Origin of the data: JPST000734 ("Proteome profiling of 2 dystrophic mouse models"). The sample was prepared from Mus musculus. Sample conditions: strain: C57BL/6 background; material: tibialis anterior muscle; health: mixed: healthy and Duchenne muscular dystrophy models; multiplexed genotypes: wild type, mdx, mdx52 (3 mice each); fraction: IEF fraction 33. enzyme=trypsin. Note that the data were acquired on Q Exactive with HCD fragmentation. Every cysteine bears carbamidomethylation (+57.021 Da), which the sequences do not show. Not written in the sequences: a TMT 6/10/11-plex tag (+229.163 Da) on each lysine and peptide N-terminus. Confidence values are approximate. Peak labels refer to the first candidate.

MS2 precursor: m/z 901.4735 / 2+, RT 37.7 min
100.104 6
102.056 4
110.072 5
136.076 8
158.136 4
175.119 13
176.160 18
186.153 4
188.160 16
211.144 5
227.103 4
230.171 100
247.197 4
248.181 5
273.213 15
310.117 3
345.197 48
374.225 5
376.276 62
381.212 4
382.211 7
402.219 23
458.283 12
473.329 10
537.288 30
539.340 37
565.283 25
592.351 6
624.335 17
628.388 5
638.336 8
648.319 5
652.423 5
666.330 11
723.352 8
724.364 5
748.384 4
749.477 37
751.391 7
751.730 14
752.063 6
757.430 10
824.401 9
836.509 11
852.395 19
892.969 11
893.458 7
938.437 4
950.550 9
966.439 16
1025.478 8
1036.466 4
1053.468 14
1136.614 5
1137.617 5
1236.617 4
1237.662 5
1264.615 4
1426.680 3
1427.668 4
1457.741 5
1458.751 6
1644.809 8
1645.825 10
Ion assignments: y1 +K at 376.276; y2 +Y at 539.340; y3 +L at 652.423; y4 +P at 749.477; y5 +S at 836.509; y6 +N at 950.550; y8 +GE at 1136.614; y9 +T at 1237.662; y11 +GY at 1457.741; b1 +D at 345.197; b2 +G at 402.219; b3 +Y at 565.283; b4 +T at 666.330; b5 +G at 723.352; b6 +E at 852.395; b7 +N at 966.439; b8 +S at 1053.468; b11 +PLY at 1426.680; b4-H2O at 648.319; a2 at 374.225; a3 at 537.288; a4 at 638.336; a6 at 824.401; a7 at 938.437; a8 at 1025.478; int PL at 211.144; immonium E at 102.056; immonium Y at 136.076; tag ion at 230.171; y8 isotope at 1137.617; y11 isotope at 1458.751
Candidates:
1. DGYTGENSPLYK, 0.99
Molecular formula: C75[13C]8H126N16[15N]2O26
Theoretical neutral mass: 1800.9300 Da
Bonds covered: 11 of 11
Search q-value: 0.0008
Precursor neutral mass: 1800.932 Da